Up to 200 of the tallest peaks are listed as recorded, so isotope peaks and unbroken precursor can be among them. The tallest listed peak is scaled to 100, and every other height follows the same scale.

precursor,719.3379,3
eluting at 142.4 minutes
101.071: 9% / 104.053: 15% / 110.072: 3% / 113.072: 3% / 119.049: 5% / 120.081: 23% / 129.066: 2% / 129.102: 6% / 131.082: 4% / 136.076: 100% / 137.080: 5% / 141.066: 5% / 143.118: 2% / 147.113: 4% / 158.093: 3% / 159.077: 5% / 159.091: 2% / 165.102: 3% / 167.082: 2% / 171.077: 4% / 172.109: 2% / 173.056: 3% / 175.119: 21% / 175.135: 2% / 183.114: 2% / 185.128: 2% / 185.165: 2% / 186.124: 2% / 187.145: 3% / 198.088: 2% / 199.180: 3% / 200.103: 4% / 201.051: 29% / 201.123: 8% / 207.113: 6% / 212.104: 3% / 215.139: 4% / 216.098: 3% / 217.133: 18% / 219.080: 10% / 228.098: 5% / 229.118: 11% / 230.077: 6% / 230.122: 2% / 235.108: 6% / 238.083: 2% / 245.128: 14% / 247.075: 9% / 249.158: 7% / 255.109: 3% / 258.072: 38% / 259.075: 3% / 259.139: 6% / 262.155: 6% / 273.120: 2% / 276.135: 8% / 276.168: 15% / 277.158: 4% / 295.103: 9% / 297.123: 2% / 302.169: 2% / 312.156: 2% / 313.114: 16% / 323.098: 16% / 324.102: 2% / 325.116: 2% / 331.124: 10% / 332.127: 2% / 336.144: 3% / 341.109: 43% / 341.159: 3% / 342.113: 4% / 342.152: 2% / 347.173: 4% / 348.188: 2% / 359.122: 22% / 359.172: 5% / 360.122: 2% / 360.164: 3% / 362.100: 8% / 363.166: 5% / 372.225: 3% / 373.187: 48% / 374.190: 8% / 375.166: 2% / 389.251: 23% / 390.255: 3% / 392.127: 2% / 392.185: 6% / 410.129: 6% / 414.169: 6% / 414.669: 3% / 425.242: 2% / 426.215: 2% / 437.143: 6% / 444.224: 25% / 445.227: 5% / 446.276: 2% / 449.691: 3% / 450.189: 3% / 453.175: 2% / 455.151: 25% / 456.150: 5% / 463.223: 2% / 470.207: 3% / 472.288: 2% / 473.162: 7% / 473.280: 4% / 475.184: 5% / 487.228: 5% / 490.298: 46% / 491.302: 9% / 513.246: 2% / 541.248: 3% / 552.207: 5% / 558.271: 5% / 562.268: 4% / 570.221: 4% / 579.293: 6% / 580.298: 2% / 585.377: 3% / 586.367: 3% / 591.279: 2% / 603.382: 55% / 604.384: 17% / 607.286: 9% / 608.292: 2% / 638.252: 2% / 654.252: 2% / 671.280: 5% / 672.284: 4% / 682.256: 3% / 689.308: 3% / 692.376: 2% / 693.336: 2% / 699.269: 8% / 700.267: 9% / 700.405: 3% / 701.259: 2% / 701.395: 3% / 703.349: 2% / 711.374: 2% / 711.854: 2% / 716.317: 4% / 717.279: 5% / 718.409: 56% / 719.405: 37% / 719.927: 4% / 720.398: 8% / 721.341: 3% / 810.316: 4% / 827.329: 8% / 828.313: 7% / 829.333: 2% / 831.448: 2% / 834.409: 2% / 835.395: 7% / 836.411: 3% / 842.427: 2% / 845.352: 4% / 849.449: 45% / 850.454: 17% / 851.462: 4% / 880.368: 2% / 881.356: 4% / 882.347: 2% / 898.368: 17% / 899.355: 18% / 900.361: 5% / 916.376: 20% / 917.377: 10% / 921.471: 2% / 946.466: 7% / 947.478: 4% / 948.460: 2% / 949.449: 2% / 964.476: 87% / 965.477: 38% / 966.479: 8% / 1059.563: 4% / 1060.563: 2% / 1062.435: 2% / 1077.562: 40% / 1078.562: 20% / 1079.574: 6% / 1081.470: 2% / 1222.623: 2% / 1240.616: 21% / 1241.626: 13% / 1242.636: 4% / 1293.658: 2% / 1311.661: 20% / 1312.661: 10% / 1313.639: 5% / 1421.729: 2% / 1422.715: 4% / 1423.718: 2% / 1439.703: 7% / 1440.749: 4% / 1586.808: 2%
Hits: {"[Formyl]-GDGTNPFQAYLDMDLTLTR": "very likely"}
Modified residues: formylation on the N-terminus
Formula: C93H142N24O33S
Error: +1.2 ppm
From protein: Reticulon-2 (Rtn2, O70622)
Residues: 334-352
Taxon: Mus musculus
What each peak is:
Q immonium	101.071
M immonium	104.053
F immonium	120.081
internal-GT-CO	131.082
Y immonium	136.076
Y immonium isotope	137.080
internal-GT-H2O	141.066
y1-NH3	158.093
internal-GT	159.077
internal-QA-CO	172.109
a2	173.056
y1	175.119
y3-H2O 2+	186.124
internal-LT-CO	187.145
internal-TN-H2O	198.088
internal-QA	200.103
b2	201.051
internal-LD-CO	201.123
internal-AY-CO	207.113
internal-NP	212.104
internal-LT	215.139
internal-TN	216.098
internal-PF-CO	217.133
internal-DM-CO	219.080
internal-LD	229.118
a3	230.077
internal-LD isotope	230.122
internal-AY	235.108
internal-PF	245.128
internal-DM	247.075
internal-GTN-H2O	255.109
b3	258.072
b3 isotope	259.075
y2-NH3	259.139
internal-GTN	273.120
internal-FQ	276.135
y2	276.168
a4	331.124
a4 isotope	332.127
b4-H2O	341.109
b4-H2O isotope	342.113
internal-FQA	347.173
b4	359.122
internal-NPF	359.172
b4 isotope	360.122
internal-DMD	362.100
internal-QAY	363.166
y3-NH3	372.225
internal-PFQ	373.187
internal-PFQ isotope	374.190
y3	389.251
y3 isotope	390.255
internal-PFQA	444.224
internal-PFQA isotope	445.227
b5-H2O	455.151
y4-H2O	472.288
b5	473.162
internal-LDMD	475.184
internal-NPFQ	487.228
y4	490.298
y4 isotope	491.302
b6-H2O	552.207
b6	570.221
y5-H2O	585.377
y5	603.382
y5 isotope	604.384
internal-PFQAY	607.286
internal-PFQAY isotope	608.292
b7-H2O	699.269
y6-H2O	700.405
y12-NH3 2+	711.854
b7	717.279
b8-H2O	827.329
b8-NH3	828.313
y7-H2O	831.448
y14 2+	842.427
y7	849.449
y7 isotope	850.454
y7 2nd isotope	851.462
b9-H2O	898.368
b9-NH3	899.355
b9-NH3 isotope	900.361
b9	916.376
b9 isotope	917.377
y8-H2O	946.466
y8-H2O isotope	947.478
y8	964.476
y8 isotope	965.477
y8 2nd isotope	966.479
y9	1077.562
y9 isotope	1078.562
y9 2nd isotope	1079.574
y10-H2O	1222.623
y10	1240.616
y10 isotope	1241.626
y10 2nd isotope	1242.636
y11-H2O	1293.658
y11	1311.661
y11 isotope	1312.661
y12	1439.703

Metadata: The sample comes from Mus musculus. Experimental condition: genotype: wild type; material: skeletal muscle; extract: integral membrane fraction (carbonate-extracted); time: adult. The proteins underwent trypsin digestion.